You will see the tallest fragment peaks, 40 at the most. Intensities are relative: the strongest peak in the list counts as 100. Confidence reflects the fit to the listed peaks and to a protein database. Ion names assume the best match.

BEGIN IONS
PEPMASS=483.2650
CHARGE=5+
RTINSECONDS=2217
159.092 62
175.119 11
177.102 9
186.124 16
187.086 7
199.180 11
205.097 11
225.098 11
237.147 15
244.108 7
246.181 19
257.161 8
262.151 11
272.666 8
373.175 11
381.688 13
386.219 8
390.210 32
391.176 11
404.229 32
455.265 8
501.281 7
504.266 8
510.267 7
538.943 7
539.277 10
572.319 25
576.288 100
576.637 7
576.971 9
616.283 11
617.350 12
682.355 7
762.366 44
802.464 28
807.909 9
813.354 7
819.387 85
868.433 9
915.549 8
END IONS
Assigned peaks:
| m/z | ion |
|---|---|
| 246.181 | y2 |
| 257.161 | b3 |
| 386.219 | b4-H2O |
| 404.229 | b4 |
| 501.281 | b5 |
| 504.266 | y4 |
| 538.943 | y14 3+ |
| 539.277 | y14 3+ isotope |
| 572.319 | b6 |
| 576.637 | y15 3+ |
| 576.971 | y15 3+ isotope |
| 617.350 | y5 |
| 802.464 | y7 |
| 807.909 | y14 2+ |
| 915.549 | y8 |
Putative IDs:
1. AGKFPALLSHQESMIGKIEEVK (prob. 0.99)
Elemental formula: C108H178N28O32S | Explained intensity: 27% | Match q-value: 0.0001 | Source protein: Large ribosomal subunit protein uL1 (RpL10Ab, Q9VTP4) | Precursor neutral mass: 2411.289 Da
Another precursor seems to contribute: FGWWQSR/2 at m/z 483.73, with y1 175.119, b2 205.097, y2 262.151, y3 390.210, b3 391.176, y4 576.288, y5 762.366, y6 819.387

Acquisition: The sample analysed here came from Drosophila melanogaster. Sample conditions: material: ovary; genotype: transgenic Zucchini-TurboID; treatment: bait: Zucchini-TurboID; extract: streptavidin-enriched biotinylated peptides. Digest: trypsin. Acquisition details: instrument Orbitrap Eclipse, fragmentation HCD.